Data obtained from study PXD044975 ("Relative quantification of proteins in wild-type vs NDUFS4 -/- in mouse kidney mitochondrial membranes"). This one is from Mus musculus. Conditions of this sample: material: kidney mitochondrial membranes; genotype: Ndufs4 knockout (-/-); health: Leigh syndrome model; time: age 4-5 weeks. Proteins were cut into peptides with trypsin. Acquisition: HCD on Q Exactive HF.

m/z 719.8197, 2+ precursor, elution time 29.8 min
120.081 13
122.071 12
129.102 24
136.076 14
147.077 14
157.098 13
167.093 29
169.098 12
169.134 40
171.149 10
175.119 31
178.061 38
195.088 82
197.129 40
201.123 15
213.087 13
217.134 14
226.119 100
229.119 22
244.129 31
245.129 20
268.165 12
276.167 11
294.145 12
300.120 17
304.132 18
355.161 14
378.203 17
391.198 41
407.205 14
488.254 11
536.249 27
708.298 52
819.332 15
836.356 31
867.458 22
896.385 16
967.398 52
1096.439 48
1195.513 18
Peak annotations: y1 = 175.119, y2 = 276.167, y3 = 407.205, y4 = 536.249, y6 = 708.298, y7 = 836.356, y8 = 967.398, y9 = 1096.439, y10 = 1195.513, b3 = 244.129, y7-NH3 = 819.332, b3-H2O = 226.119, internal VE-CO = 201.123, internal VE = 229.119
Plausible peptides:
- GSVVEMQGDEMTR (secure)
Modified residues: none
Mass error: +1.4 ppm
Bond coverage: 9 of 12
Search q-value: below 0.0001
Protein: Isocitrate dehydrogenase [NADP] cytoplasmic (Idh1, O88844)
Residues: 8-20
Observed mass: 1437.625 Da
Specificity: one end was not made by the enzyme
Residues whose order the peaks leave open: G1-V3, G8-D9